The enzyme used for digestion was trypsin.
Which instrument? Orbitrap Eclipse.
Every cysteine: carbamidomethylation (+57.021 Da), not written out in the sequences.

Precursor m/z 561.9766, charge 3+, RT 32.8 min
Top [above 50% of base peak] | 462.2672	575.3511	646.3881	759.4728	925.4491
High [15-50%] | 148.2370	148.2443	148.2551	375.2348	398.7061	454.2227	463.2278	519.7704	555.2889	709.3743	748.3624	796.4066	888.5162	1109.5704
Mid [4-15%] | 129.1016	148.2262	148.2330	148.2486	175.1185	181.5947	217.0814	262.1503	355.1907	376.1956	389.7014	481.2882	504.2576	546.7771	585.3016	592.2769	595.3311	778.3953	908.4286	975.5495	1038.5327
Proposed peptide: RPLNNNSEIALSLSR [99%]
Modifications: none
Molecular formula: C70H122N24O24
Bond coverage: 11 of 14
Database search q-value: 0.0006
Precursor neutral mass: 1682.908 Da
Order taken from the database: R1-N4
Annotated peaks: 462.2672 is y4; 646.3881 is y6; 925.4491 is b8; 759.4728 is y7; 575.3511 is y5; 375.2348 is y3; 555.2889 is b10 2+; 1109.5704 is b10; 463.2278 is b8 2+; 519.7704 is b9 2+; 888.5162 is y8; 454.2227 is b8-H2O 2+; 709.3743 is b6; 398.7061 is b7 2+; 796.4066 is b7; 389.7014 is b7-H2O 2+; 908.4286 is b8-NH3; 595.3311 is b5; 1038.5327 is b9; 355.1907 is b6 2+; 175.1185 is y1; 262.1503 is y2; 778.3953 is b7-H2O; 217.0814 is int. SE; 546.7771 is b10-NH3 2+; 975.5495 is y9; 481.2882 is b4